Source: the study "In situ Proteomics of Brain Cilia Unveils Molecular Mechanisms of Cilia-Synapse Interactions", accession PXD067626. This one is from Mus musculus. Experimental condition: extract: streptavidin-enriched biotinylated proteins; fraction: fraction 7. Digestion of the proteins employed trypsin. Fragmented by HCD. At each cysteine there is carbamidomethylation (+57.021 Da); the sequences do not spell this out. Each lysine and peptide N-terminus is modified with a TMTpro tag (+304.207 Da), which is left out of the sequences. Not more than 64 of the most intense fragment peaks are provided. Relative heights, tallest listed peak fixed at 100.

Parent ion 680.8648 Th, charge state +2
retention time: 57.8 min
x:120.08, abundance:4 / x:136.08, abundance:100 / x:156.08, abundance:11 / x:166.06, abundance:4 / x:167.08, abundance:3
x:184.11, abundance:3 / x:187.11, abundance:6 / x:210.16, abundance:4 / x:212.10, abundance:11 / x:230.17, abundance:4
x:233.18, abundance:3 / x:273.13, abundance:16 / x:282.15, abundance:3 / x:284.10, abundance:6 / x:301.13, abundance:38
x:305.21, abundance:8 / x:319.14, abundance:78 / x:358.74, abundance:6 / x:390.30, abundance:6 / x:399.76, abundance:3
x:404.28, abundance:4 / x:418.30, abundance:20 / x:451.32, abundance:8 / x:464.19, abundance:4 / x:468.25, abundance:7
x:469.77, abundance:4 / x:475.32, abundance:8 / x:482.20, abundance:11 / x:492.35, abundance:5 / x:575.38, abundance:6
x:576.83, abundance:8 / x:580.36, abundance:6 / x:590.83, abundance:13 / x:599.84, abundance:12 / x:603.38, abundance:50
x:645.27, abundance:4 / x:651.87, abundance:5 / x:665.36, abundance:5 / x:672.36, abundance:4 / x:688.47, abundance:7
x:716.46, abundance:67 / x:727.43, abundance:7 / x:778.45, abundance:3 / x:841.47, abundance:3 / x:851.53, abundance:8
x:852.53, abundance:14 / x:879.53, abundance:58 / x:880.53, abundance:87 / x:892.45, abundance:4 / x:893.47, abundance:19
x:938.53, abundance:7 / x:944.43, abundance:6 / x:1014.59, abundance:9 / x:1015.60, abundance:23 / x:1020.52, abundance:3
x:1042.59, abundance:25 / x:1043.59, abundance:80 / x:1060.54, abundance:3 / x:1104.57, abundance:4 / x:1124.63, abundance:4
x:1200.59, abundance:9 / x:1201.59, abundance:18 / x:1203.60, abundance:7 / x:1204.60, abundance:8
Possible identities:
- IGQLYYHY, probability 99%
Modifications: only the fixed ones; Elemental formula: C60[13C]7H94N12[15N]2O16; Mass error: +0.2 ppm; Explained intensity: 52%; Cleavages seen: 6 of 7; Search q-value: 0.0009; Protein's organism: Mus musculus; Measured neutral mass: 1359.715 Da; Peptide ends: one end was not made by the enzyme
Peak identities: 319.14: y2, 482.20: y3, 645.27: y4, 418.30: b1, 475.32: b2, 603.38: b3, 716.46: b4, 879.53: b5, 1042.59: b6, 301.13: y2-18, 464.19: y3-18, 390.30: a1, 575.38: a3, 688.47: a4, 851.53: a5, 1014.59: a6, 136.08: immonium Y, 305.21: tag ion